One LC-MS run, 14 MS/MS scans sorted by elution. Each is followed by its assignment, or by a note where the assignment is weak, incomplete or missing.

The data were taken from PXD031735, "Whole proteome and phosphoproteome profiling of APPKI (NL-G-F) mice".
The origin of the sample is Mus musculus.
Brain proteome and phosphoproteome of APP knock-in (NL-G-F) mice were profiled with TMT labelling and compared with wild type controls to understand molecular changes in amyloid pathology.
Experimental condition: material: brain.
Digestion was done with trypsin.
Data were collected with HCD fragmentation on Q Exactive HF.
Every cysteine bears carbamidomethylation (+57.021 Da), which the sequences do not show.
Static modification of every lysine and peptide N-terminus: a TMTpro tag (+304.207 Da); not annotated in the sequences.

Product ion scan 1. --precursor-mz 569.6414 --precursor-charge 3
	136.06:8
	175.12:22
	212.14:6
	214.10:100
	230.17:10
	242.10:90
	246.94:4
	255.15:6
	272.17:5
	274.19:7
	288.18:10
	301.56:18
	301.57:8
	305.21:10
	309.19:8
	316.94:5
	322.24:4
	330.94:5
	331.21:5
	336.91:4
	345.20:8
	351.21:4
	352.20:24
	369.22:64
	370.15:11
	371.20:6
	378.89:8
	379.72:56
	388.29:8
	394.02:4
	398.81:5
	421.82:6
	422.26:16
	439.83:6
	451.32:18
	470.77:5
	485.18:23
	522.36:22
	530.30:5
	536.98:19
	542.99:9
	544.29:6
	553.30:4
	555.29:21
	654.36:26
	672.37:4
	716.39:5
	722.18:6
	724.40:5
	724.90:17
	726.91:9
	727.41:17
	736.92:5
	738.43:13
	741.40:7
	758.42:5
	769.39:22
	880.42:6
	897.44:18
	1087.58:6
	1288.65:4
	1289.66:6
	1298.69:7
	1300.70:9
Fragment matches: 288.18 = b2²⁺ | 305.21 = tag ion | 345.20 = b3²⁺ | 379.72 = b4-H3PO4²⁺ | 451.32 = y1 | 522.36 = y2 | 536.98 = precursor-H3PO4³⁺ | 544.29 = b7-H3PO4²⁺ | 672.37 = b3-NH3 | 738.43 = y4 | 758.42 = b4-H3PO4 | 1087.58 = b7-H3PO4
Rank 1: RNNS[Phospho]ISEAK
Match probability: 0.98
Elemental formula: C56[13C]14H122N17[15N]4O25P

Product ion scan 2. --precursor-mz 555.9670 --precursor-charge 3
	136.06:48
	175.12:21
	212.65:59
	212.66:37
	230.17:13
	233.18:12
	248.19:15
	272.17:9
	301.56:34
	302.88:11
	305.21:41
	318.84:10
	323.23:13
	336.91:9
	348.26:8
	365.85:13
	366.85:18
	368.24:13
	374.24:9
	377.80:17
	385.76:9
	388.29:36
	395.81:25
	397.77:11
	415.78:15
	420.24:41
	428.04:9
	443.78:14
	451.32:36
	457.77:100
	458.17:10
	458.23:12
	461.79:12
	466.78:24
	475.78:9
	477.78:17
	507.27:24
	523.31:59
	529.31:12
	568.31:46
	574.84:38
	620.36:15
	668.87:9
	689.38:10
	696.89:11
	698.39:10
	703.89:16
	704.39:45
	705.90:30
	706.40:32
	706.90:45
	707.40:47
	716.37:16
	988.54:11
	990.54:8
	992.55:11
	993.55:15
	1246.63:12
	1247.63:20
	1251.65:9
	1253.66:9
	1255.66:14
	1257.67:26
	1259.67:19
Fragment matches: 305.21 = tag ion | 368.24 = y3²⁺ | 420.24 = b1 | 451.32 = y1 | 507.27 = b2 | 523.31 = precursor-H3PO4³⁺ | 574.84 = y8-H3PO4²⁺ | 620.36 = b3 | 689.38 = b4-H2O | 707.40 = b4
Rank 1: DSLSGS[Phospho]QRK
Match probability: 0.80
Other contenders: DSLS[Phospho]GSQRK, probability 0.20
Too few site-determining ions to place the modification firmly.

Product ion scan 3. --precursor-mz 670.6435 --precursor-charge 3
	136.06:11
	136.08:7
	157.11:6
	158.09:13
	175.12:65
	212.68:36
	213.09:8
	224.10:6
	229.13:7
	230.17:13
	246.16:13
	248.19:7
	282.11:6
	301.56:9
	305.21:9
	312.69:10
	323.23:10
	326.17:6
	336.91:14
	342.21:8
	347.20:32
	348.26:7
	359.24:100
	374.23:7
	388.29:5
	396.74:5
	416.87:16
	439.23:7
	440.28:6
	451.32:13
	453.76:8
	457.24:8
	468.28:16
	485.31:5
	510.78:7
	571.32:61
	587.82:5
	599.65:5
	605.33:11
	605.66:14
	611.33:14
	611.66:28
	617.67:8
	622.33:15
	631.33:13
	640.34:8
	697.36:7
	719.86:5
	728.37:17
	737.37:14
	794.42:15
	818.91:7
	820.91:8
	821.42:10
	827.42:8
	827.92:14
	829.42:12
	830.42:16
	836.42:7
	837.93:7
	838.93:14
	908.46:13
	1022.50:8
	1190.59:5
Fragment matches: 136.08 = immonium Y | 157.11 = y1-H2O | 158.09 = y1-NH3 | 175.12 = y1 | 213.09 = PD internal | 229.13 = y2-NH3 | 246.16 = y2 | 305.21 = tag ion | 312.69 = b2²⁺ | 326.17 = PDL internal | 342.21 = y3-NH3 | 347.20 = b3-H3PO4²⁺ | 359.24 = y3 | 396.74 = b4-H3PO4²⁺ | 440.28 = a1 | 453.76 = b5-H3PO4²⁺ | 457.24 = y4-NH3 | 468.28 = b1 | 510.78 = b7-H3PO4²⁺ | 571.32 = y5 | 587.82 = b9-H3PO4²⁺ | 640.34 = y6-H3PO4 | 697.36 = y7-H3PO4 | 794.42 = y8-H3PO4 | 908.46 = y10-H3PO4 | 1022.50 = y11-H3PO4
Rank 1: YRS[Phospho]VNGGPGS[Phospho]PDLAR
Match probability: 0.99
Elemental formula: C73[13C]7H131N23[15N]2O31P2 | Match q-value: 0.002

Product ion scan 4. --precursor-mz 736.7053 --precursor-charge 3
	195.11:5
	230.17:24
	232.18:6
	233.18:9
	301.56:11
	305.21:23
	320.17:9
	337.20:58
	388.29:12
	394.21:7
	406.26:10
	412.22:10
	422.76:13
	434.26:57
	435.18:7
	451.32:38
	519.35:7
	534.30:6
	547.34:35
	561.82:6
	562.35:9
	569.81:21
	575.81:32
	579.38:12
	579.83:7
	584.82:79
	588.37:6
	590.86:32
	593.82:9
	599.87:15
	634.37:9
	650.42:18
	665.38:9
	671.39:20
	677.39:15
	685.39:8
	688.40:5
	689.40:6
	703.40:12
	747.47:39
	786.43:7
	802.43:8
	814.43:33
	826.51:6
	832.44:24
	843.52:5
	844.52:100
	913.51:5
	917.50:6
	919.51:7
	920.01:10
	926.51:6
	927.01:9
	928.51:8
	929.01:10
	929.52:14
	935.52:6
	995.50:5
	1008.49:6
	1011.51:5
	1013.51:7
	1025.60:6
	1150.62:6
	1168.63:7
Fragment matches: 195.11 = PP internal | 305.21 = tag ion | 394.21 = PPAQ internal | 406.26 = a1 | 422.76 = y5²⁺ | 434.26 = b1 | 435.18 = PRT[Phospho] internal | 451.32 = y1 | 519.35 = a2 | 547.34 = b2 | 562.35 = y2-NH3 | 579.38 = y2 | 590.86 = y8-H3PO4²⁺ | 634.37 = b3 | 650.42 = y3 | 703.40 = b4-H3PO4 | 747.47 = y4 | 832.44 = b5-H3PO4 | 844.52 = y5
Rank 1: ELSS[Phospho]EPRT[Phospho]PPAQK
Match probability: 0.95
Elemental formula: C77[13C]14H154N20[15N]4O34P2

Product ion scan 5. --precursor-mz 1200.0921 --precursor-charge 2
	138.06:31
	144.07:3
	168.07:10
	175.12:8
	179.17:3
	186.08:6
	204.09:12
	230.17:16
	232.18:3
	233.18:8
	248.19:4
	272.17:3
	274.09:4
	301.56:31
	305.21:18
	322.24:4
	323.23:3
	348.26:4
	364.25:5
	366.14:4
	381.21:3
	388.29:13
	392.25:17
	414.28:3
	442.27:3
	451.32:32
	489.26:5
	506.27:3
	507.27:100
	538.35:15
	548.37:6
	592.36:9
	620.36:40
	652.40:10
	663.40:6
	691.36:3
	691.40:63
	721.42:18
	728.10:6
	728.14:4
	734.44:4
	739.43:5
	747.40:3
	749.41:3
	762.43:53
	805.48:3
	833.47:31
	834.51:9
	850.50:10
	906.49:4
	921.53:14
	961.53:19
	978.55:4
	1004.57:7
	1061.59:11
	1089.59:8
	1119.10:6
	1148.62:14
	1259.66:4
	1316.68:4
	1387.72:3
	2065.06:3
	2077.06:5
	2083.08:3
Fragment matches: 305.21 = tag ion | 364.25 = a1 | 392.25 = b1 | 451.32 = y1 | 489.26 = b2-H2O | 507.27 = b2 | 538.35 = y2 | 592.36 = a3 | 620.36 = b3 | 652.40 = y3 | 663.40 = a4 | 691.40 = b4 | 721.42 = y4-H3PO4 | 734.44 = a5 | 762.43 = b5 | 805.48 = a6 | 833.47 = b6 | 834.51 = y5-H3PO4 | 921.53 = y6-H3PO4 | 961.53 = b7 | 1061.59 = a8 | 1089.59 = b8 | 1316.68 = b11-CH4SO
Rank 1: SDIAAAQQSGM[Oxidation]SLS[Phospho]NSK
Match probability: 0.65
Other contenders: SDIAAAQQSGM[Oxidation]S[Phospho]LSNSK, probability 0.30
Too few site-determining ions to place the modification firmly.

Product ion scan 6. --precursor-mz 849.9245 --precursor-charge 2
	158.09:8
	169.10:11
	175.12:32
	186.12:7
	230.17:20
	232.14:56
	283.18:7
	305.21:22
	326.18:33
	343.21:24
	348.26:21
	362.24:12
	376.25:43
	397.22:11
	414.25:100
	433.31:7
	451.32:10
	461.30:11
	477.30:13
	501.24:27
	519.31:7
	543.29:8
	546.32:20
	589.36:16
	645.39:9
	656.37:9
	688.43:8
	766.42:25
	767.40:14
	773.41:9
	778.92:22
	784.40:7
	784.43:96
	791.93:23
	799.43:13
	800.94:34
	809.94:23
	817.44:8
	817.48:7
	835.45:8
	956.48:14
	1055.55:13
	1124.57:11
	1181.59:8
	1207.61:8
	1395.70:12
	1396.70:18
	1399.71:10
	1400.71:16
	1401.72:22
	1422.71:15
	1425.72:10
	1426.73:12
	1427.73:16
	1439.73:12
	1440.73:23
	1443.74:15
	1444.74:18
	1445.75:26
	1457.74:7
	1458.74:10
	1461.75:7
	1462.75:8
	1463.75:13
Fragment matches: 158.09 = y1-NH3 | 169.10 = AP internal | 175.12 = y1 | 305.21 = tag ion | 326.18 = y3-NH3 | 343.21 = y3 | 348.26 = a1 | 376.25 = b1 | 397.22 = y4-NH3 | 414.25 = y4 | 477.30 = b2 | 543.29 = y5 | 546.32 = b3-H3PO4 | 645.39 = b4-H3PO4 | 656.37 = y6 | 766.42 = y7-H2O | 767.40 = y7-NH3 | 784.43 = y7 | 800.94 = precursor-H3PO4²⁺ | 817.44 = b6-H3PO4 | 956.48 = y9 | 1055.55 = y10 | 1124.57 = y11-H3PO4
Rank 1: ATS[Phospho]VGDQLEAPAR
Match probability: 0.99
Elemental formula: C62[13C]7H117N18[15N]2O27P | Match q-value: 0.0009

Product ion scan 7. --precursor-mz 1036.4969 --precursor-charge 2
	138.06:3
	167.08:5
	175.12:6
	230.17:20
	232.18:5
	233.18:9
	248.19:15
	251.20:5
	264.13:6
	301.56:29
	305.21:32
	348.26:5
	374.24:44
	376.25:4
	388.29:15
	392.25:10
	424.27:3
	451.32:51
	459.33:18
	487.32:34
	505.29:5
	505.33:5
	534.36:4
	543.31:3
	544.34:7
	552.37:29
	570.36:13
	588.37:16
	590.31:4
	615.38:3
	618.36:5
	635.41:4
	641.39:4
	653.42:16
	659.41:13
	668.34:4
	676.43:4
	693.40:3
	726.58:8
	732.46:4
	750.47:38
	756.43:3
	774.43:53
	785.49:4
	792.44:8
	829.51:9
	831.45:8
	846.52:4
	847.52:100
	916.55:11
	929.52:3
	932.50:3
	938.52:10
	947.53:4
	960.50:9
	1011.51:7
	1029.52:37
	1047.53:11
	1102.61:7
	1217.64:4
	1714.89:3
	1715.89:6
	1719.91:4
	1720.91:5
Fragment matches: 305.21 = tag ion | 392.25 = b1 | 451.32 = y1 | 487.32 = b2-H2O | 505.33 = b2 | 534.36 = y2-H2O | 552.37 = y2 | 588.37 = b3-H3PO4 | 635.41 = y3-H2O | 653.42 = y3 | 659.41 = b4-H3PO4 | 668.34 = b3-H2O | 732.46 = y4-H2O | 750.47 = y4 | 774.43 = b5-H3PO4 | 829.51 = y5-H2O | 831.45 = b6-H3PO4 | 847.52 = y5 | 916.55 = y6-H3PO4 | 960.50 = b7-H3PO4 | 1102.61 = y8-H3PO4 | 1217.64 = y9-H3PO4
Rank 1: SIT[Phospho]ADGES[Phospho]PPTTK
Match probability: 0.85
Other contenders: S[Phospho]ITADGES[Phospho]PPTTK, probability 0.10
Too few site-determining ions to place the modification firmly.
Elemental formula: C70[13C]14H142N16[15N]4O35P2

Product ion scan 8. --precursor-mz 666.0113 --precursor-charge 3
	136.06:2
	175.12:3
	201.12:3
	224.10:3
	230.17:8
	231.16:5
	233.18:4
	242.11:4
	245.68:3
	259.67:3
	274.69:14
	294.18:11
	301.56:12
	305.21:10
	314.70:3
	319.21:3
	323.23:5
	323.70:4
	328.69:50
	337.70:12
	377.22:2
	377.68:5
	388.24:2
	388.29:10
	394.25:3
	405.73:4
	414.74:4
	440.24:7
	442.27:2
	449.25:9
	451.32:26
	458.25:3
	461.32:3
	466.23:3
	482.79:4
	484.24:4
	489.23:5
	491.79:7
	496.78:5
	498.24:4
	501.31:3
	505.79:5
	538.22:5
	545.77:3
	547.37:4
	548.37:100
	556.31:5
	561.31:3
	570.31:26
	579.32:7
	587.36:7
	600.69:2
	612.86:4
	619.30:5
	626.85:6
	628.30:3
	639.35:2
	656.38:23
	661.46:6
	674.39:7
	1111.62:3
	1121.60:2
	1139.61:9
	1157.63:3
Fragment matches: 224.10 = SPG-H2O internal | 231.16 = b1²⁺ | 242.11 = SPG internal | 259.67 = b2²⁺ | 274.69 = y2²⁺ | 294.18 = b3-H3PO4²⁺ | 305.21 = tag ion | 337.70 = b4-H3PO4²⁺ | 377.68 = b4-H2O²⁺ | 414.74 = b6-H3PO4²⁺ | 451.32 = y1 | 461.32 = b1 | 498.24 = b7-H3PO4²⁺ | 501.31 = b2-NH3 | 538.22 = b7-H2O²⁺ | 548.37 = y2 | 587.36 = b3-H3PO4 | 619.30 = b9-H3PO4²⁺ | 661.46 = y3 | 674.39 = b4-H3PO4
Rank 1: RGS[Phospho]SPGS[Phospho]LEIPK
Match probability: 0.85
Other contenders: RGSS[Phospho]PGS[Phospho]LEIPK, probability 0.10
Too few site-determining ions to place the modification firmly.
Elemental formula: C68[13C]14H142N18[15N]4O30P2 | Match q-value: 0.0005

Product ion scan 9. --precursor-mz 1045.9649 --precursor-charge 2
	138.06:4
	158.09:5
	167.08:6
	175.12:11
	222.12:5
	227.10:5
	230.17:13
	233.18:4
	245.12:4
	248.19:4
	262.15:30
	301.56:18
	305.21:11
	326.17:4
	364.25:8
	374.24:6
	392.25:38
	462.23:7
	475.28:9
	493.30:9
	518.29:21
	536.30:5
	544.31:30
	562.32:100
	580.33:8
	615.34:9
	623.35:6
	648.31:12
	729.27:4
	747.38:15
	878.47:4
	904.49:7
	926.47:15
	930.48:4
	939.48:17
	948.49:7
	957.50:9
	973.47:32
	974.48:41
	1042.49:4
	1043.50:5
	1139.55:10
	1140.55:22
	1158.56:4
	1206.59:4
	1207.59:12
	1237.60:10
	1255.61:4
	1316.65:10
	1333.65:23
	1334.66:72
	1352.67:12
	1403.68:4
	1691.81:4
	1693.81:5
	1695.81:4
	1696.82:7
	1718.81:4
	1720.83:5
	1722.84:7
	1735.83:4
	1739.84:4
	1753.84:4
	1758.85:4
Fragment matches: 158.09 = y1-NH3 | 175.12 = y1 | 245.12 = y2-NH3 | 262.15 = y2 | 305.21 = tag ion | 326.17 = PEV internal | 364.25 = a1 | 392.25 = b1 | 462.23 = y4 | 475.28 = b2-H2O | 493.30 = b2 | 562.32 = b3-H3PO4 | 648.31 = y5 | 747.38 = y6 | 973.47 = y8 | 1042.49 = y9-H3PO4 | 1139.55 = y10-H3PO4 | 1333.65 = y12-H3PO4
Rank 1: STS[Phospho]PPPS[Phospho]PEVWAESR
Match probability: 0.99
Elemental formula: C79[13C]7H134N20[15N]2O34P2 | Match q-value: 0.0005

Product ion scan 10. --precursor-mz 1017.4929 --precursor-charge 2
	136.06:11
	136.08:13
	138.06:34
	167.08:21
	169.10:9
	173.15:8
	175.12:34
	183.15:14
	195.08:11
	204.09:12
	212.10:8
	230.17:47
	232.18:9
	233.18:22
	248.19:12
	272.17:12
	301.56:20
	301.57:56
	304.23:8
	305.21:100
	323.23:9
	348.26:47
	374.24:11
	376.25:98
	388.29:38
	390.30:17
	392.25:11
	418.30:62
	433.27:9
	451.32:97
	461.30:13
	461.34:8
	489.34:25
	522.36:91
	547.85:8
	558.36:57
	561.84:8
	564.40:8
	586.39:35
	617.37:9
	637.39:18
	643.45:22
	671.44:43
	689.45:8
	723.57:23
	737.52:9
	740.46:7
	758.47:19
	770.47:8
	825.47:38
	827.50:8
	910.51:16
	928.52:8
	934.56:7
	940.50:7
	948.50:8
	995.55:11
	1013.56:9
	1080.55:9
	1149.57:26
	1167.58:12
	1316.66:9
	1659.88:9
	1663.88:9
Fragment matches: 305.21 = tag ion | 348.26 = a1 | 376.25 = b1 | 451.32 = y1 | 461.34 = a2 | 489.34 = b2 | 522.36 = y2 | 558.36 = b3-H3PO4 | 637.39 = y3 | 671.44 = b4-H3PO4 | 758.47 = b5-H3PO4 | 825.47 = y5 | 940.50 = y6 | 1080.55 = y8-H3PO4 | 1167.58 = y9-H3PO4
Rank 1: ALS[Phospho]LSS[Phospho]ADSTDAK
Match probability: 0.90
Other contenders: ALSLS[Phospho]S[Phospho]ADSTDAK, probability 0.10
Too few site-determining ions to place the modification firmly.
Elemental formula: C67[13C]14H140N16[15N]4O35P2

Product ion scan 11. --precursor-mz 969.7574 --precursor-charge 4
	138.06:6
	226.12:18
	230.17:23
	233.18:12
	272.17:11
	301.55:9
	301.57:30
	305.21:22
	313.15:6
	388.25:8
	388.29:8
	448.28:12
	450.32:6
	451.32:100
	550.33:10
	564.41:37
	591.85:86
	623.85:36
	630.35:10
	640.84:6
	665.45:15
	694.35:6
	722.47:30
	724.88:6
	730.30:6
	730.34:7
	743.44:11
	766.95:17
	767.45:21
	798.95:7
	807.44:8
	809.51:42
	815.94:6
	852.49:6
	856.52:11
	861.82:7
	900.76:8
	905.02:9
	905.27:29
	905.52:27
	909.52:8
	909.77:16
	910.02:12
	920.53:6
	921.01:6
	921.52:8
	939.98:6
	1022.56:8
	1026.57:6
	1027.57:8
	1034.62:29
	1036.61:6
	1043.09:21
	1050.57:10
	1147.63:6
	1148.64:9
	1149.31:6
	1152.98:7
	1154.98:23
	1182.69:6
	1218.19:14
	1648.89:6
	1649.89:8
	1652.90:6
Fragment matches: 305.21 = tag ion | 313.15 = PQS internal | 451.32 = y1 | 564.41 = y2 | 623.85 = b8-H3PO4²⁺ | 630.35 = b3-CH4SO | 665.45 = y3 | 694.35 = b3 | 722.47 = y4 | 743.44 = b4-CH4SO | 807.44 = b4 | 809.51 = y5 | 856.52 = b5-CH4SO | 921.52 = y14-NH3²⁺ | 1034.62 = y7
Rank 1: M[Oxidation]NQLLSRT[Phospho]PALS[Phospho]PQRPLTTQQPQSGTLK
Match probability: 0.60
Other contenders: M[Oxidation]NQLLS[Phospho]RTPALS[Phospho]PQRPLTTQQPQSGTLK, probability 0.10; M[Oxidation]NQLLSRT[Phospho]PALSPQRPLT[Phospho]TQQPQSGTLK, probability 0.05; M[Oxidation]NQLLSRT[Phospho]PALSPQRPLTT[Phospho]QQPQSGTLK, probability 0.05; other, probability 0.20
Too few site-determining ions to place the modification firmly.

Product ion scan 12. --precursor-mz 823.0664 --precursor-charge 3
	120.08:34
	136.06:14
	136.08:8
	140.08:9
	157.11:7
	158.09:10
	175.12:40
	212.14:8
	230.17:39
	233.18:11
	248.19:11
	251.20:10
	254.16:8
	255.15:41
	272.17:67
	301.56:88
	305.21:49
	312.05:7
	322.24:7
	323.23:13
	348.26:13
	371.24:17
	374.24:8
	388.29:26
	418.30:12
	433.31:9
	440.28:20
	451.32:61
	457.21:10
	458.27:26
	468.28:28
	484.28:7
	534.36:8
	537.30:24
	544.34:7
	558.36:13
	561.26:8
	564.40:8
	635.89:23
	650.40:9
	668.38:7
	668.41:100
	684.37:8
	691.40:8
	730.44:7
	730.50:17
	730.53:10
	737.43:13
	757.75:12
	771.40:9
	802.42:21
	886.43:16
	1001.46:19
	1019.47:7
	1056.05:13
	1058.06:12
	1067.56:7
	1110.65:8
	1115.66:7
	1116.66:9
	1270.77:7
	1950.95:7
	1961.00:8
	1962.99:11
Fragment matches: 120.08 = immonium F | 136.08 = immonium Y | 157.11 = y1-H2O | 158.09 = y1-NH3 | 175.12 = y1 | 254.16 = y2-H2O | 255.15 = y2-NH3 | 272.17 = y2 | 305.21 = tag ion | 371.24 = y3 | 440.28 = a1 | 458.27 = y4 | 468.28 = b1 | 534.36 = TK internal | 537.30 = b2-H3PO4 | 635.89 = y9-H3PO4²⁺ | 650.40 = y6-H2O | 668.41 = y6 | 684.37 = b3-H3PO4 | 737.43 = y7-H3PO4 | 771.40 = b4-H3PO4 | 886.43 = b5-H3PO4 | 1001.46 = b6-H3PO4 | 1270.77 = y9-H3PO4
Rank 1: YS[Phospho]FSDDTKS[Phospho]PLSVPR
Match probability: 0.80
Other contenders: YSFS[Phospho]DDTKS[Phospho]PLSVPR, probability 0.20
Too few site-determining ions to place the modification firmly.

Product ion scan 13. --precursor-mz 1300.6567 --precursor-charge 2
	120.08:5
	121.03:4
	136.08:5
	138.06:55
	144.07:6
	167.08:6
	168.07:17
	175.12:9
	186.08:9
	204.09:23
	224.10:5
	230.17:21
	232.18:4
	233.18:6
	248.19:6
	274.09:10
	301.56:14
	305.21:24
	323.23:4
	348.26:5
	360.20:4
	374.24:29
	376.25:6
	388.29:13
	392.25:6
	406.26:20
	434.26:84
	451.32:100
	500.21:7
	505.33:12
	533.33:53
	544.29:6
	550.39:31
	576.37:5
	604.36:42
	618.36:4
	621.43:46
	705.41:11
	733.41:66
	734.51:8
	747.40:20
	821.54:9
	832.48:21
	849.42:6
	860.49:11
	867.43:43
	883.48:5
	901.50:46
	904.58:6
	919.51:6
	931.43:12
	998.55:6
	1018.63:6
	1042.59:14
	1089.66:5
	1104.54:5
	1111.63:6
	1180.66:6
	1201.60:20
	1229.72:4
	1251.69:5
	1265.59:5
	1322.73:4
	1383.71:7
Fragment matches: 305.21 = tag ion | 406.26 = a1 | 434.26 = b1 | 451.32 = y1 | 505.33 = a2 | 533.33 = b2 | 550.39 = y2 | 576.37 = a3 | 604.36 = b3 | 621.43 = y3 | 705.41 = a4 | 733.41 = b4 | 734.51 = y4 | 821.54 = y5 | 832.48 = b5 | 901.50 = b6-H3PO4 | 904.58 = y6-CH4SO | 998.55 = b7-H3PO4 | 1018.63 = y7-CH4SO | 1089.66 = y8-CH4SO | 1111.63 = b8-H3PO4
Rank 1: EVAEVS[Phospho]PLS[Phospho]AANM[Oxidation]SIAVK
Match probability: 0.99
Elemental formula: C94[13C]14H186N22[15N]4O40P2S

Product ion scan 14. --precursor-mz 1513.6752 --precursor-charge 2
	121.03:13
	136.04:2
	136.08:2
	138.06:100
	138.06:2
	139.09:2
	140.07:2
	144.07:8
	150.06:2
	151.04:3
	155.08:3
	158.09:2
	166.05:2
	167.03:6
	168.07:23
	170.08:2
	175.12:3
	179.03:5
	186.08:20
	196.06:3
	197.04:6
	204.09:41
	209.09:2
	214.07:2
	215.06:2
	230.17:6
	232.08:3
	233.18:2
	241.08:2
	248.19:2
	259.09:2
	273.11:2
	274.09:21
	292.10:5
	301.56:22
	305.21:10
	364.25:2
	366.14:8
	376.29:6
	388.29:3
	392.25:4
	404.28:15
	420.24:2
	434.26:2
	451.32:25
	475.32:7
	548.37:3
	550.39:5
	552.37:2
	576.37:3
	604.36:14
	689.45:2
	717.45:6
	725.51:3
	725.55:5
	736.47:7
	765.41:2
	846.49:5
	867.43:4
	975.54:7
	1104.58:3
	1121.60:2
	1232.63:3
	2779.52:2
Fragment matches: 136.08 = immonium Y | 305.21 = tag ion | 376.29 = a1 | 404.28 = b1 | 451.32 = y1 | 475.32 = b2 | 550.39 = y2 | 576.37 = a3 | 604.36 = b3 | 689.45 = a4 | 717.45 = b4 | 736.47 = y3 | 846.49 = b5 | 975.54 = b6 | 1104.58 = b7 | 1232.63 = b8
Rank 1: VAELEEEQS[Phospho]QGSSSYS[Phospho]DWVK
Match probability: 0.15
Other contenders: VAELEEEQS[Phospho]QGSSS[Phospho]YSDWVK, probability 0.10; VAELEEEQSQGSS[Phospho]SYS[Phospho]DWVK, probability 0.10; VAELEEEQSQGS[Phospho]SSYS[Phospho]DWVK, probability 0.10; other, probability 0.55
Too few site-determining ions to place the modification firmly.